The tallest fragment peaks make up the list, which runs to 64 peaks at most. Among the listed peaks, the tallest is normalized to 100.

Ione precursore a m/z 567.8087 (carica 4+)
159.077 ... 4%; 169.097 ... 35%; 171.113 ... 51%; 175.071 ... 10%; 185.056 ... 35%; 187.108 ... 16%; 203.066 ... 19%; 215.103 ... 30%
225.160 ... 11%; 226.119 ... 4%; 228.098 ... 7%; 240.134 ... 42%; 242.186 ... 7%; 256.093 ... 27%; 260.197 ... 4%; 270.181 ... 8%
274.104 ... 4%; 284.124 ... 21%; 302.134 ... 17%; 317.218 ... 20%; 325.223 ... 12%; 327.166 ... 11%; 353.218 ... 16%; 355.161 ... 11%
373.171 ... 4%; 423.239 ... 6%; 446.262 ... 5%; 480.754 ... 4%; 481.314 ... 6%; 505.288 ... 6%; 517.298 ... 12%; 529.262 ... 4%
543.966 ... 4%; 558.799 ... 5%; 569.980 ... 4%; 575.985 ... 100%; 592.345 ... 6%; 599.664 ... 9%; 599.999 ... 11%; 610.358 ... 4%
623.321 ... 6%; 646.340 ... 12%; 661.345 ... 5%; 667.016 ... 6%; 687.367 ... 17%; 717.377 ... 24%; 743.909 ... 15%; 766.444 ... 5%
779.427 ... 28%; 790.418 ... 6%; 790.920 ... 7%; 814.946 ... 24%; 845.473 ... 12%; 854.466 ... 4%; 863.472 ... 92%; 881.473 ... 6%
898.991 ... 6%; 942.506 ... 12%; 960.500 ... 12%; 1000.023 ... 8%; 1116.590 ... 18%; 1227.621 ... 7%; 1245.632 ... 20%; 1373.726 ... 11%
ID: GLVDSAPAALKEGVDKAEAEGLK
Probability: 0.99
Precursor error: +2.1 ppm
Intensity explained: 90%
Cleavages seen: 19 of 22
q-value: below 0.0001
Taxon: Aliivibrio salmonicida
Measured neutral mass: 2267.206 Da
Order not shown by the fragments: G1-L2, G13-V14, L22-K23
Annotated peaks: internal-SA at 159.077, internal-AP at 169.097, b2 at 171.113, internal-DS-CO at 175.071, internal-DS-H2O at 185.056, internal-VD-CO at 187.108, internal-DS at 203.066, internal-VD at 215.103, internal-APA at 240.134, a3 at 242.186, internal-DSA-H2O at 256.093, y2 at 260.197, b3 at 270.181, internal-DSA at 274.104, internal-VDS-H2O at 284.124, internal-VDS at 302.134, y3 at 317.218, internal-SAPA at 327.166, internal-PAAL at 353.218, internal-VDSA at 373.171, y8++ at 423.239, y4 at 446.262, y9++ at 480.754, internal-PAALK at 481.314, y5 at 517.298, y11++ at 558.799, y17+++ at 575.985, y18+++ at 599.664, y18+++ 13C at 599.999, internal-PAALKE at 610.358, y12++ at 623.321, y6 at 646.340, y20+++ at 667.016, y13++ at 687.367, y7 at 717.377, y14++ at 743.909, y15++ at 779.427, y16++ at 814.946, y8 at 845.473, y17-H2O++ at 854.466, y17++ at 863.472, y18++ at 898.991, y19++ at 942.506, y9 at 960.500, y20++ at 1000.023, y11 at 1116.590, y12-H2O at 1227.621, y12 at 1245.632, y13 at 1373.726

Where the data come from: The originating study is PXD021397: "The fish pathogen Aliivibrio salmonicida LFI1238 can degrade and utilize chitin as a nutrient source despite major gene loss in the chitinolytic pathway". The material is from Aliivibrio salmonicida LFI1238. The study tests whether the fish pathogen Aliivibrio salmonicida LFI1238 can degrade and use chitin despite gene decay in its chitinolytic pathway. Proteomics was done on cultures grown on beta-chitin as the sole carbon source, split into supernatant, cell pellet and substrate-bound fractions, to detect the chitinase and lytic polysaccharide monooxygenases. The sample: strain: LFI1238; medium: minimal medium with 1% beta-chitin as sole carbon source; time: mid-exponential phase. The digest was prepared with trypsin. Precursors were fragmented using HCD; instrument: Q Exactive.